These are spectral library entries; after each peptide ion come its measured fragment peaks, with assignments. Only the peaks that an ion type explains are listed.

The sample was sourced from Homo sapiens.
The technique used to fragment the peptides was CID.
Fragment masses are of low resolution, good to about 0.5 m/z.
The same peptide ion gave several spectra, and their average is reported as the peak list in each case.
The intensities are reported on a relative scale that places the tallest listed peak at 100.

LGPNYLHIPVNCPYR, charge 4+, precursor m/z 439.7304
529.30,100% (y13+++)
550.20,25% (y9++)
610.30,52% (b11++)
How sure: probable